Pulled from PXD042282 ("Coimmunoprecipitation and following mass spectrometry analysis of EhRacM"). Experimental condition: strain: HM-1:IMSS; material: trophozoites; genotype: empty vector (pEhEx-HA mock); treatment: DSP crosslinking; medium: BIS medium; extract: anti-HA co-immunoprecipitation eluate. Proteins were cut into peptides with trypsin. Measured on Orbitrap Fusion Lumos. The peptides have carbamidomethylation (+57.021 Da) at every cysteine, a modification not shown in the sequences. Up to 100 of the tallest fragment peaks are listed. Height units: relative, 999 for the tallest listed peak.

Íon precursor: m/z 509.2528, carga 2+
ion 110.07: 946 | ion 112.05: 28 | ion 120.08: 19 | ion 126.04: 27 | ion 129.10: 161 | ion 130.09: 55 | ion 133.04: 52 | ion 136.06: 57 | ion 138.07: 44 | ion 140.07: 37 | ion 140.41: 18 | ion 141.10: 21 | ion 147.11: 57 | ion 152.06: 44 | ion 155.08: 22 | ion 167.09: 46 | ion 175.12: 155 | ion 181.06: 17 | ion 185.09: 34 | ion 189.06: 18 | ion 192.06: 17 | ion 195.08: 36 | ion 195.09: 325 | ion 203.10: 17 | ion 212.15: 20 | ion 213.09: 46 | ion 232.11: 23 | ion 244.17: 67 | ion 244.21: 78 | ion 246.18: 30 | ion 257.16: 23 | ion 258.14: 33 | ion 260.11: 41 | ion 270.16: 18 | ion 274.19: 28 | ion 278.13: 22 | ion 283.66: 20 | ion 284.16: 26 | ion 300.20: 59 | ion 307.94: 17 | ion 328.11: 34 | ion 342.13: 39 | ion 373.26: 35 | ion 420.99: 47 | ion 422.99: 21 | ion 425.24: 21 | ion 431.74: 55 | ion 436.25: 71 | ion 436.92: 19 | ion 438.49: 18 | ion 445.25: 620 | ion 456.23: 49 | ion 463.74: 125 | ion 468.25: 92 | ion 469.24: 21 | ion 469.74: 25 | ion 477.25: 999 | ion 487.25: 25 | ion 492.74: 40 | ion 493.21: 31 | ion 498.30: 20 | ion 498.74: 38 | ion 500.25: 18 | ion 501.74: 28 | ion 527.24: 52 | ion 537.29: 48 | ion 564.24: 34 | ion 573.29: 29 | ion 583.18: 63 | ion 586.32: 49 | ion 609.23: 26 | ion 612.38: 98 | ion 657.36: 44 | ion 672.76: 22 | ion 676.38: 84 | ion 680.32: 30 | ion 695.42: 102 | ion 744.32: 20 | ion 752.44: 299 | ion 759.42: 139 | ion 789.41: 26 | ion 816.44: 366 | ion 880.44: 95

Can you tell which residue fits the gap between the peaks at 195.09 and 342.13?
A residue mass of 147.04, that of methionine (M) with oxidation, matches the observed gap of 147.04.

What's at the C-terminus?
R, that is, arginine.

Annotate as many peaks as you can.
110.07 (imm H), 167.09 (a2), 175.12 (y1), 195.09 (b2), 257.16 (y2-17), 274.19 (y2), 278.13 (b3-64), 342.13 (b3), 373.26 (y3), 477.25 (precursor-64(2+)), 500.25 (precursor-18(2+)), 612.38 (y6-64), 676.38 (y6), 680.32 (b7-64), 744.32 (b7), 759.42 (y7-64), 816.44 (y8-64), 880.44 (y8)

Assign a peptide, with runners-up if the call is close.
HGM[+15.9949]GM[+15.9949]VVVR
Certainty: firm